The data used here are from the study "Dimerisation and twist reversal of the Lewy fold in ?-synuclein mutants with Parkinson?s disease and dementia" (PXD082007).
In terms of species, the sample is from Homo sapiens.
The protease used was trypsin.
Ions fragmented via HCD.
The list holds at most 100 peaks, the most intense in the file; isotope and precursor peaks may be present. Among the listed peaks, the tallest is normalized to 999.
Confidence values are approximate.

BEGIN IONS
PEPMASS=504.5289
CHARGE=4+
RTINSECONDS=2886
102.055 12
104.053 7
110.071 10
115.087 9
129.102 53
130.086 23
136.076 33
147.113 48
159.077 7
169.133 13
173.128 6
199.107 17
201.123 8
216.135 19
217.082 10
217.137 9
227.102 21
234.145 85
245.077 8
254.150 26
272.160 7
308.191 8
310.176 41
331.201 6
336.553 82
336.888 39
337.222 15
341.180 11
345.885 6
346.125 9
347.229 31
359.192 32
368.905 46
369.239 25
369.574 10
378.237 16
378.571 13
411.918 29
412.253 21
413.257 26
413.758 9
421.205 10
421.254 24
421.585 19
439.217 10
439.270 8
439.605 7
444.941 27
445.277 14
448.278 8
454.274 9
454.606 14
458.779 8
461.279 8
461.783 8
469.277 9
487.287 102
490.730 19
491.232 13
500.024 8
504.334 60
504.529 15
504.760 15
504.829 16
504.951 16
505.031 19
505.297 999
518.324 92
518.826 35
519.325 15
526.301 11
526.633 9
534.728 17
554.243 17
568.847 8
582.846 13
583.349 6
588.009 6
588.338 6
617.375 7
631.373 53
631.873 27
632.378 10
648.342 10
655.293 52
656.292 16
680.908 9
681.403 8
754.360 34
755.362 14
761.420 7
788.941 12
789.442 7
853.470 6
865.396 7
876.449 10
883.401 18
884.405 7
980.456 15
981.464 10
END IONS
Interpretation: IRRSPSKPLPEVTDEYK
Assignment confidence: 99%
Elemental formula: C89H147N25O28; Calculated monoisotopic mass: 2014.0847 Da; Mass error: +0.9 ppm; Bonds covered: 10 of 16; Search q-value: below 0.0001; Protein: Lupus La protein (SSB, P05455); Precursor neutral mass: 2014.086 Da; Order not shown by the fragments: I1-K7
Peaks accounted for: y1 at 147.11 | y2 at 310.18 | y3 at 439.22 | y4 at 554.24 | y5 at 655.29 | y6 at 754.36 | y7 at 883.40 | y8 at 980.46 | y8++ at 490.73 | b7++ at 413.26 | b8+++ at 308.19 | b9++ at 518.32 | b9+++ at 345.89 | b10+++ at 378.24 | b11++ at 631.37 | b11+++ at 421.25 | b12++ at 680.91 | b12+++ at 454.27 | b14++ at 788.94 | b14+++ at 526.30 | b15++ at 853.47 | y1-H2O at 129.10 | y1-NH3 at 130.09 | y3-H2O at 421.21 | y7-H2O at 865.40 | prec-H2O++++ at 500.02 | prec++++ at 504.53 | int TDE at 346.13 | imm E at 102.06 | imm Y at 136.08 | b10+++ isotope at 378.57 | b7++ isotope at 413.76 | b11+++ isotope at 421.59 | b12+++ isotope at 454.61 | y8++ isotope at 491.23 | b9++ isotope at 518.83 | b9++ 2nd isotope at 519.33 | b14+++ isotope at 526.63 | b11++ isotope at 631.87 | b11++ 2nd isotope at 632.38 | y5 isotope at 656.29 | y6 isotope at 755.36 | b14++ isotope at 789.44 | y7 isotope at 884.41 | y8 isotope at 981.46